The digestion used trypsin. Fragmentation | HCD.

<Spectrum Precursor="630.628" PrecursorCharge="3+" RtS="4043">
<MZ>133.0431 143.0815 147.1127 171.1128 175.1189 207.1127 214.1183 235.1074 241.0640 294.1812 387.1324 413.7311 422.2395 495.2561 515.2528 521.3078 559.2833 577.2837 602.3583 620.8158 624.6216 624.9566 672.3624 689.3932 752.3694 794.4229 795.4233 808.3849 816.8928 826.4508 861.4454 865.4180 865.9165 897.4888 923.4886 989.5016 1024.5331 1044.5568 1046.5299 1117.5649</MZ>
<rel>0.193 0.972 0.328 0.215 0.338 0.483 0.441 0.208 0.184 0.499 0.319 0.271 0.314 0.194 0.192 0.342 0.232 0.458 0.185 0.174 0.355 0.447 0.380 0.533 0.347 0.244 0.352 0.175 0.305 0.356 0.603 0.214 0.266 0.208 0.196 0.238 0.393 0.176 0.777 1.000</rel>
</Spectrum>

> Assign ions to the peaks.
- y1, 175.1189
- y5, 602.3583
- y6, 689.3932
- y7, 826.4508
- y7^2, 413.7311
- y8, 897.4888
- y9, 1044.5568
- y12^2, 672.3624
- y13^2, 752.3694
- y14^2, 816.8928
- y15^2, 865.4180
- y15^3, 577.2837
- b3, 387.1324
- y14-NH3^2, 808.3849
- a1, 133.0431
- prec-H2O^3, 624.6216
- prec-H2O^3+i, 624.9566
- y15^2+i, 865.9165

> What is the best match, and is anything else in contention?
{"C[Carbamidomethyl]PEC[Carbamidomethyl]GEIFAHSSNLLR": "high, 99%"}